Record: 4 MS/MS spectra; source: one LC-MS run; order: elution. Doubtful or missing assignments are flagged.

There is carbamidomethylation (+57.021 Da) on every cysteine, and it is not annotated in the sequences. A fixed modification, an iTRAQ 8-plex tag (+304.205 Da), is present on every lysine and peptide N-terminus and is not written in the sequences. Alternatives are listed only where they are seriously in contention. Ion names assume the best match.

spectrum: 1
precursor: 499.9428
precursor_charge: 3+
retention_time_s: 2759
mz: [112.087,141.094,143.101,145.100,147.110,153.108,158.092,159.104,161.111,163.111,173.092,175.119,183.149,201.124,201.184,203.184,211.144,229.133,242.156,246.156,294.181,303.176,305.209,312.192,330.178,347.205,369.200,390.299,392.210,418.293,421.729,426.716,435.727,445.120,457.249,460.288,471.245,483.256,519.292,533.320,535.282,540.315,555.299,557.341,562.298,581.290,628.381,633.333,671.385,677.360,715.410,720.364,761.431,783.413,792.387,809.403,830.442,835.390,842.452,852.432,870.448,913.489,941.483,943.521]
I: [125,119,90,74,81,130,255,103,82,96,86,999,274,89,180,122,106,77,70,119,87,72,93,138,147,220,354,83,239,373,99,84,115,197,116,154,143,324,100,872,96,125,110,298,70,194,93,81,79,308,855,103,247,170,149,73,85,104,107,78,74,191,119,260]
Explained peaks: y1 +R at 175.119, y2 +A at 246.156, y3 +T at 347.205, y4 +I at 460.288, y5 +P at 557.341, y6 +A at 628.381, y7 +S at 715.410, y8 +D(na) at 852.432, y8++ at 426.716, y9++ +I at 483.256, b1 +L at 418.293, b2 +D at 533.320, b4 +ID(na) at 783.413, b5 +S at 870.448, b6 +A at 941.483, y1-NH3 at 158.092, y2-NH3 at 229.133, y3-NH3 at 330.178, y5-NH3 at 540.315, y8-NH3 at 835.390, a1 at 390.299, a5 at 842.452, a6 at 913.489, TA-CO internal at 145.100, TA internal at 173.092, PI-CO internal at 183.149, PI internal at 211.144, PIT-H2O internal at 294.181, PIT internal at 312.192, immonium R-NH3 at 112.087, tag ion at 305.209
Match: LDIDSAPITAR plus a sodium ion in place of a proton (+21.982 Da), site not determined (0.90)

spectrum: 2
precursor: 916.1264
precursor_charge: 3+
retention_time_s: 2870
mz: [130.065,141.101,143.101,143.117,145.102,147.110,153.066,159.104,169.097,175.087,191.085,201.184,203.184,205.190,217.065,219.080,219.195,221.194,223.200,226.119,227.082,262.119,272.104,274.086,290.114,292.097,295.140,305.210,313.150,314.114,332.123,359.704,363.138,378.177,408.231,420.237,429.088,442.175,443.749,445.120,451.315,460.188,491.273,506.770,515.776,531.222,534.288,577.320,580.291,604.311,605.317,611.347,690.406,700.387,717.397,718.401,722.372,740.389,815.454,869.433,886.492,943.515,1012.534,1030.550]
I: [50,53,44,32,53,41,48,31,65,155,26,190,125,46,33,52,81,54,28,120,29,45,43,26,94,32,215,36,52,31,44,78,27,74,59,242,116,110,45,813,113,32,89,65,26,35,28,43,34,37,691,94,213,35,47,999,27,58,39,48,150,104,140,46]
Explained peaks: y1 +K at 451.315, y2 +C at 611.347, y3 +E at 740.389, y4 +E at 869.433, b1 +D at 420.237, b2 +A at 491.273, b3 +N at 605.317, b4 +L at 718.401, b5 +P at 815.454, b6 +A at 886.492, b7 +G at 943.515, b8 +S at 1030.550, y3-H2O at 722.372, b4-H2O at 700.387, b8-H2O at 1012.534, a3 at 577.320, a4 at 690.406, PA-CO internal at 141.101, PA internal at 169.097, M(ox)A-CO internal at 191.085, M(ox)A internal at 219.080, PAG internal at 226.119, SW(ox)-CO internal at 262.119, SW(ox)-H2O internal at 272.104, GSM(ox)-H2O internal at 274.086, SW(ox) internal at 290.114, GSM(ox) internal at 292.097, PAGS internal at 313.150, W(ox)E-H2O internal at 314.114, W(ox)E internal at 332.123, AGSM(ox) internal at 363.138, PAGSM(ox) internal at 460.188, PAGSM(ox)A internal at 531.222, tag ion at 305.210
Match: DANLPAGSM(ox)AAVGLSW(ox)EECK (0.70)

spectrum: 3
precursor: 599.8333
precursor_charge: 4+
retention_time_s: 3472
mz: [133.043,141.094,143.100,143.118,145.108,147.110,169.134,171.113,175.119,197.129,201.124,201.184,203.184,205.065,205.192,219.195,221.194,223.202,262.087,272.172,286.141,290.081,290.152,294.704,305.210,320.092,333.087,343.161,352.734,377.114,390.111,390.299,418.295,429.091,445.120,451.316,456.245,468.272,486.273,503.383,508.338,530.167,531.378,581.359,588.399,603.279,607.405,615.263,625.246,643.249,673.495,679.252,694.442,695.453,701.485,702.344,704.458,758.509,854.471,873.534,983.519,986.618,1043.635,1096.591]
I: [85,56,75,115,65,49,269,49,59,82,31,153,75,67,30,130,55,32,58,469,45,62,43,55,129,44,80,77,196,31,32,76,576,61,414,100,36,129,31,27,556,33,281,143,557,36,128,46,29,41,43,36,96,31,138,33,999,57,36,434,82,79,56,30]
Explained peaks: y1 +K at 451.316, y2 +G at 508.338, y3 +V at 607.405, y4 +P at 704.458, y4++ at 352.734, b1 +I at 418.295, b2 +L at 531.378, b3 +G at 588.399, b4 +L at 701.485, b5 +G at 758.509, b6 +D at 873.534, b7 +L at 986.618, b8 +G at 1043.635, a1 at 390.299, a2 at 503.383, a4 at 673.495, LG-CO internal at 143.118, PV-CO internal at 169.134, LG internal at 171.113, PV internal at 197.129, GM(ox) internal at 205.065, GM(ox)G internal at 262.087, LGD internal at 286.141, N(deam)GM(ox) internal at 320.092, GCN(deam) internal at 333.087, GLGD internal at 343.161, N(deam)GM(ox)G internal at 377.114, GCN(deam)G internal at 390.111, immonium C(cam) at 133.043, tag ion at 305.210
Match: ILGLGDLGCN(deam)GM(ox)GIPVGK (0.90)

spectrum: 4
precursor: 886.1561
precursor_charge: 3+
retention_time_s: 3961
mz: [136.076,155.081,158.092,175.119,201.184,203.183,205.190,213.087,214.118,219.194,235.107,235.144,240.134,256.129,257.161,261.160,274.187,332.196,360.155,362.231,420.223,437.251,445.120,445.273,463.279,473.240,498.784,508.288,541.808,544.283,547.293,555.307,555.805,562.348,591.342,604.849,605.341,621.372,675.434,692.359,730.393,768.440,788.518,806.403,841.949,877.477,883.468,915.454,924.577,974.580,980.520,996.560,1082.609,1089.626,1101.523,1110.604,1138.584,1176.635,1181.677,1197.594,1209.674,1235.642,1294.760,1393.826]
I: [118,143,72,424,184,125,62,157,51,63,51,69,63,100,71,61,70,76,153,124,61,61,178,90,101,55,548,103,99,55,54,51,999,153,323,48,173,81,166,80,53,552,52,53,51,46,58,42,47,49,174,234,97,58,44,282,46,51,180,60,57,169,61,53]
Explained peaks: y1 +R at 175.119, y2 +V at 274.187, y3 +Y at 437.251, y4 +A at 508.288, y5 +L at 621.372, y6 +F at 768.440, y7 +D at 883.468, y8 +P at 980.520, y10 +GT at 1138.584, y11 +P at 1235.642, b1 +G at 362.231, b2 +T at 463.279, b3 +V at 562.348, b4 +L at 675.434, b5 +L at 788.518, b7 +AD(na) at 996.560, b8 +N at 1110.604, b9 +V at 1209.674, y1-NH3 at 158.092, y2-NH3 at 257.161, y3-NH3 at 420.223, b2-H2O at 445.273, a8 at 1082.609, a9 at 1181.677, PG internal at 155.081, PD internal at 213.087, NV internal at 214.118, AY internal at 235.107, PGT internal at 256.129, FL internal at 261.160, FLA internal at 332.196, PDF internal at 360.155, PDFL internal at 473.240, PDFLA internal at 544.283, immonium Y at 136.076
Match: GTVLLADNVIVPGTPDFLAYVR + a sodium ion in place of a proton (+21.982 Da) (site open) (0.90)

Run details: The sample analysed here came from Rattus rattus. Rat INS-1E insulinoma cells were treated with palmitate or thapsigargin over a time course (0, 4, 16, 24 h) in biological duplicate, each set labelled with iTRAQ 8-plex. The study maps the beta-cell proteome response to lipotoxicity and ER stress. Sample conditions: material: INS-1E insulinoma cells; strain: INS-1E. The proteins were cleaved with trypsin. The instrument was LTQ Orbitrap Velos, and the fragmentation method was HCD.